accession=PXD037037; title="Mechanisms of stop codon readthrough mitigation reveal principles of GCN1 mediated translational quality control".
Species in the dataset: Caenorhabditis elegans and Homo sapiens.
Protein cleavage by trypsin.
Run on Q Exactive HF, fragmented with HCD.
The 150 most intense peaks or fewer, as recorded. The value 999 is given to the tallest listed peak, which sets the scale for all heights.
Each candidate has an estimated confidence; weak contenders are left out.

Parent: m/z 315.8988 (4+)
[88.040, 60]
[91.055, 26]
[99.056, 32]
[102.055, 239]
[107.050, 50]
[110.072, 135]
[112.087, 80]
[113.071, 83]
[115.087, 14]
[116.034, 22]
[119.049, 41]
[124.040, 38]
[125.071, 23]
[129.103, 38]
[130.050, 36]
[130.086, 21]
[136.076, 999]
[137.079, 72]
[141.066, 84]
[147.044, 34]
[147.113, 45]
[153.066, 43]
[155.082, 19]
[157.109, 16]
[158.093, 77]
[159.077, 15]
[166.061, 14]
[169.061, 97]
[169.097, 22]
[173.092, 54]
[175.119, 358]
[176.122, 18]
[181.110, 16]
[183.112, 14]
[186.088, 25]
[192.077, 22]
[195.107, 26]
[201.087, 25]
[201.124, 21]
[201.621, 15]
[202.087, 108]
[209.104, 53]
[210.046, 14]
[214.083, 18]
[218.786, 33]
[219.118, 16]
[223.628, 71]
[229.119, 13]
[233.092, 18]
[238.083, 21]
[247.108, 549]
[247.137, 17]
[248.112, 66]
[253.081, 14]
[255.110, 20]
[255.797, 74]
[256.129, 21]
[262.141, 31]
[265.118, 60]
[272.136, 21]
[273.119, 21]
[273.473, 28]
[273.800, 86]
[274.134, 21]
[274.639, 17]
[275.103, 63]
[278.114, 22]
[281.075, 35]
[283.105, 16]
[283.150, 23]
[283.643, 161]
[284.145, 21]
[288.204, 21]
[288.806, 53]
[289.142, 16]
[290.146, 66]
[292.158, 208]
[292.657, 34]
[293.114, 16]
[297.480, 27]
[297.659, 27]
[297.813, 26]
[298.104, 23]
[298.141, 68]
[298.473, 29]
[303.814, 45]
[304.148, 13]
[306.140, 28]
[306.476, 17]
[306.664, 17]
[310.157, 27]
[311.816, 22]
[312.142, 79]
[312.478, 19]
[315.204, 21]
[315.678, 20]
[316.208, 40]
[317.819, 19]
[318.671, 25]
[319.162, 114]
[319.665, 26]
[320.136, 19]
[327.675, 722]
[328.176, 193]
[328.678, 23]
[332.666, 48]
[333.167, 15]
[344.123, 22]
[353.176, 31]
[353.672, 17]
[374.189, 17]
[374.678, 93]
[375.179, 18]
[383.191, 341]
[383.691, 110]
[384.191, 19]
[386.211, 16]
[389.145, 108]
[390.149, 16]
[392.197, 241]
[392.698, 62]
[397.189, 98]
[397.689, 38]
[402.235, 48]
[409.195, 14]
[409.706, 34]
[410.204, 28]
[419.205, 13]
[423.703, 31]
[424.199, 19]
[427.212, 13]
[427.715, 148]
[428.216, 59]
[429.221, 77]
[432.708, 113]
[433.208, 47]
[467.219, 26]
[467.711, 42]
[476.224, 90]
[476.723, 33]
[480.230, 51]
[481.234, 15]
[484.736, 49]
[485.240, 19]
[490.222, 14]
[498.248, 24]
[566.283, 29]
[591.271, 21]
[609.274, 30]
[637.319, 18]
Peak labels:
- y1, 175.12
- y2, 290.15
- y3^2, 223.63
- y4^2, 292.16
- y4^3, 195.11
- y5^2, 327.68
- y5^3, 218.79
- y6^2, 392.20
- y7^2, 427.72
- y8^2, 484.74
- b2, 293.11
- y1-H2O, 157.11
- y1-NH3, 158.09
- y2-H2O, 272.14
- y2-NH3, 273.12
- y3-NH3, 429.22
- y4-NH3, 566.28
- y4-H2O^2, 283.15
- y4-NH3^2, 283.64
- y5-NH3, 637.32
- y5-H2O^2, 318.67
- y5-NH3^2, 319.16
- y6-H2O^2, 383.19
- y7-NH3^2, 419.21
- y8-NH3^2, 476.22
- b2-H2O, 275.10
- b3-H2O, 389.15
- a1, 102.06
- a2, 265.12
- int(AE-CO), 173.09
- int(AH-CO), 181.11
- int(NA), 186.09
- int(AE), 201.09
- int(AH), 209.10
- int(YN), 278.11
- int(HRD), 409.20
- int(AHRD), 480.23
- immonium D, 88.04
- immonium H, 110.07
- immonium R-NH3, 112.09
- immonium Y, 136.08
- immonium Y 13C, 137.08
- y1 13C, 176.12
- y5^3 13C, 219.12
- y4-NH3^2 13C, 284.15
- y4^2 13C, 292.66
- y5-NH3^2 13C, 319.67
- y5^2 13C, 328.18
- y5^2 13C2, 328.68
- y6-H2O^2 13C, 383.69
- y6-H2O^2 13C2, 384.19
- b3-H2O 13C, 390.15
- y6^2 13C, 392.70
- y7^2 13C, 428.22
- y8-NH3^2 13C, 476.72
- int(AHRD) 13C, 481.23
- y8^2 13C, 485.24
Peptide matches:
1. EYNAEAHRDR: 99%
Formula: C51H77N19O19
Calculated monoisotopic mass: 1259.5643 Da
Mass error: +1.4 ppm
Explained intensity: 61%
Protein: Large ribosomal subunit protein uL18 (rpl-5, P49405)